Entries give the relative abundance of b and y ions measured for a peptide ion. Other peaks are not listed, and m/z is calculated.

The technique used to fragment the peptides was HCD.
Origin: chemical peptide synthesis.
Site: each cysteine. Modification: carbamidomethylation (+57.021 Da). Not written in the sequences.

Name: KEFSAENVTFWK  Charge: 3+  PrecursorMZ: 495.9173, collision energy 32
147.113 17 y1
240.634 1 y3^2
246.626 1 b4^2
258.145 7 b2
282.145 1 b5^2
291.158 4 y4^2
333.192 62 y2
340.692 1 y5^2
346.666 3 b6^2
397.713 1 y6^2
403.688 2 b7^2
405.213 12 b3
453.222 2 b8^2
462.235 1 y7^2
480.261 47 y3
492.245 16 b4
503.746 1 b9^2
563.282 50 b5
581.308 100 y4
670.320 1 b11^2
680.377 18 y5
692.325 30 b6
794.420 18 y6
806.368 38 b7
905.436 4 b8
923.462 2 y7
1006.484 1 b9
1153.552 1 b10

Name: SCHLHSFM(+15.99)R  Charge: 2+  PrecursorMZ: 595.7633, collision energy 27
175.119 11 y1
248.070 15 b2
385.129 60 b3
472.232 66 y7^2
498.213 39 b4
556.255 45 y4
635.272 27 b5
693.314 100 y5
806.398 46 y6
943.457 20 y7

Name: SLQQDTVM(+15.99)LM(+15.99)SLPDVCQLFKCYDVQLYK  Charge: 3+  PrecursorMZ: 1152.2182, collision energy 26
147.113 11 y1
201.123 23 b2
310.176 19 y2
329.182 31 b3
423.260 15 y3
457.241 21 b4
551.319 11 y4
572.267 22 b5
608.805 4 y9^2
650.387 21 y5
673.315 19 b6
682.339 5 y10^2
772.384 13 b7
882.926 9 y13^2
919.419 19 b8
932.460 13 y14^2
1032.503 11 b9
1038.500 100 y16^2
1088.508 14 y8
1095.042 12 y17^2
1138.558 34 y18^2
1268.618 23 y20^2
1342.136 26 y21^2
1363.672 13 y10
1391.670 7 y22^2
1499.707 12 y24^2

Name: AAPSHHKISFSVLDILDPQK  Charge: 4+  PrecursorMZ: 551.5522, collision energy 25
143.081 5 b2
147.113 3 y1
186.616 1 y3^2
240.134 1 b3
275.171 2 y2
300.671 4 y5^2
357.213 5 y6^2
372.224 39 y3
414.727 1 y7^2
421.560 1 b12^3
459.254 1 b13^3
464.225 1 b5
471.269 3 y8^2
487.251 30 y4
497.597 8 b14^3
535.291 1 b15^3
538.785 1 b10^2
582.301 11 b11^2
600.335 53 y5
601.284 1 b6
631.836 69 b12^2
687.709 3 y18^3
688.378 14 b13^2
713.419 15 y6
729.379 1 b7
745.891 100 b14^2
802.433 33 b15^2
828.446 38 y7
842.463 1 b8
858.975 1 b16^2
916.489 3 b17^2
941.530 4 y8

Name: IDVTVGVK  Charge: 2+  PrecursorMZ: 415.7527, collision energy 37
147.113 56 y1
229.118 36 b2
246.181 22 y2
303.203 100 y3
328.187 2 b3
402.271 50 y4
429.234 1 b4
503.319 46 y5
602.387 36 y6
717.414 50 y7